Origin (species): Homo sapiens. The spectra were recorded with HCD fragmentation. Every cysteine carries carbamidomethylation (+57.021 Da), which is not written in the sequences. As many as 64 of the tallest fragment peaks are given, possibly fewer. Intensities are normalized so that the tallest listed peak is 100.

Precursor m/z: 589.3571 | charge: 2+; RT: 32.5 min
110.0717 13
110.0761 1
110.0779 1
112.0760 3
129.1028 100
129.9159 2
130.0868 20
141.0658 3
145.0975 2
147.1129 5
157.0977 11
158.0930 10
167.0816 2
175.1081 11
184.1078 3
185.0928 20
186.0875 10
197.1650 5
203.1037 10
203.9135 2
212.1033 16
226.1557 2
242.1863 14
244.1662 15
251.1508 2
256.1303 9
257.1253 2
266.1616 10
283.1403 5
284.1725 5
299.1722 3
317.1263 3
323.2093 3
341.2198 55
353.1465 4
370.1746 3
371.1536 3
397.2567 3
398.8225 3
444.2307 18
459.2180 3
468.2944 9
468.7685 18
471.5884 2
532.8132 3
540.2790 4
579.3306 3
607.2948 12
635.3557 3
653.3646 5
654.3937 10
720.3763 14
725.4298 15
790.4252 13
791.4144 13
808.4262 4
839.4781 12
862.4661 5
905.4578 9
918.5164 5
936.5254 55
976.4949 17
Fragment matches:
| m/z | ion |
|---|---|
| 147.1129 | y1 |
| 284.1725 | y2 |
| 397.2567 | y3 |
| 468.2944 | y4 |
| 654.3937 | y6 |
| 725.4298 | y7 |
| 839.4781 | y8 |
| 936.5254 | y9 |
| 468.7685 | y9^2+ |
| 532.8132 | y10^2+ |
| 242.1863 | b2 |
| 129.1028 | y1-H2O |
| 130.0868 | y1-NH3 |
| 266.1616 | y2-H2O |
| 918.5164 | y9-H2O |
| 283.1403 | internal PNA |
| 370.1746 | internal PNAS |
| 540.2790 | internal PNASVA |
| 110.0717 | Imm-H |
Best candidate: LKPNASVALHK (99%)
Modifications: none | Molecular formula: C53H92N16O14 | Explained intensity: 48% | Precursor neutral mass: 1176.700 Da | Residues whose order the peaks leave open: S6-V7